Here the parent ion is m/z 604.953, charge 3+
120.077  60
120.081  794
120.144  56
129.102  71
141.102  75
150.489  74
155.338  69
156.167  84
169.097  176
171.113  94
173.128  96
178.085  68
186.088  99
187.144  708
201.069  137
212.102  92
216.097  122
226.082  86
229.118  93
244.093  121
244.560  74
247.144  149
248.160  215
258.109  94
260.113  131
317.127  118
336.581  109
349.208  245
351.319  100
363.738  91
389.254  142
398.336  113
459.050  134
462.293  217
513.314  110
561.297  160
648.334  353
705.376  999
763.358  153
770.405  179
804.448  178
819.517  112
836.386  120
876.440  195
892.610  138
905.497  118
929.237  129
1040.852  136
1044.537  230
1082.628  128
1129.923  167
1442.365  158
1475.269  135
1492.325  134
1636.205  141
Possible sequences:
1. MNANDTFNTVNEITTK [strong]
Formula: C75H121N21O29S
Monoisotopic mass: 1811.8360 Da
Matched intensity: 32%
Bonds covered: 7 of 15
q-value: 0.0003
Organism: Candidatus Thiodictyon
Observed mass: 1811.837 Da
Stretches of unproven order: M1-A3, N4-N8, N11-E12, T15-K16
Peak annotations:
imm F	120.081
y1-H2O	129.102
y2	248.160
b3	317.127
y3	349.208
y4	462.293
y6	705.376
y7	804.448
y8	905.497

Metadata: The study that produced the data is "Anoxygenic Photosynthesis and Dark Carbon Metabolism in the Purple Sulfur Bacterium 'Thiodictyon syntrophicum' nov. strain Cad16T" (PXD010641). Source organism: Candidatus Thiodictyon syntrophicum str. Cad16. Cell pellets lysed in sodium deoxycholate, sonicated, digested with iST kit; nanoLC C18 column, Q Exactive DDA, label-free quantification with MaxQuant. The protease here was trypsin. The measurements used Q Exactive as the mass spectrometer and HCD for fragmentation.